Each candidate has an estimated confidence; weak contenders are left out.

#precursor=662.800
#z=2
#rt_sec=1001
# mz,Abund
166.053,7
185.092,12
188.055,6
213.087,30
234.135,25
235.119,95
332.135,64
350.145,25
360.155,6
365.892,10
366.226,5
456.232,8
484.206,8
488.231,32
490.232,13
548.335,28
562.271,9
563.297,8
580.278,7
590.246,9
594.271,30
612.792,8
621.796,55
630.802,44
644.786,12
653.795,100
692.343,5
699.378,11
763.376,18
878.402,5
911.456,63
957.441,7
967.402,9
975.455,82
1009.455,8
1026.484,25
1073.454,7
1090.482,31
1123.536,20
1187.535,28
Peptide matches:
#1 HPDPDAELQRM[+15.9949] (very high)
PTMs: oxidation on M11 | Species: Homo sapiens | Neutral mass: 1323.585 Da | Order taken from the database: L8-R10
Peak assignments:
166.053  y1 +M[+15.9949]
563.297  y4 +LQR
692.343  y5 +E
763.376  y6 +A
878.402  y7 +D
975.455  y8 +P
488.231  y8(2+)
1090.482  y9 +D
1187.535  y10 +P
594.271  y10(2+)
235.119  b2 +HP
350.145  b3 +D
580.278  b10(2+)
699.378  y6-CH4SO
911.456  y8-CH4SO
957.441  y8-H2O
456.232  y8-CH4SO(2+)
1026.484  y9-CH4SO
1073.454  y9-NH3
1123.536  y10-CH4SO
562.271  y10-CH4SO(2+)
332.135  b3-H2O
630.802  parent-CH4SO(2+)
653.795  parent-H2O(2+)
185.092  internal-PD-CO
213.087  internal-PD

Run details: The sample material stems from Homo sapiens. The study tests how the acetonitrile concentration used to elute MHC class I ligands from C18 cartridges changes which ligands are recovered, including modified peptides and allele-specific ligands. Immunoprecipitated MHC eluates from one cell line lysate were split and eluted with 5%, 20%, 35%, 50% acetonitrile or a sequential mix. The data also support a new MHC class I ligand prediction algorithm. Recorded for this sample: strain: LP-1; material: cell line MHC class I immunopeptides; extract: 20% acetonitrile C18 elution. The workflow contained no protease digestion step. Measured on Q Exactive (HCD).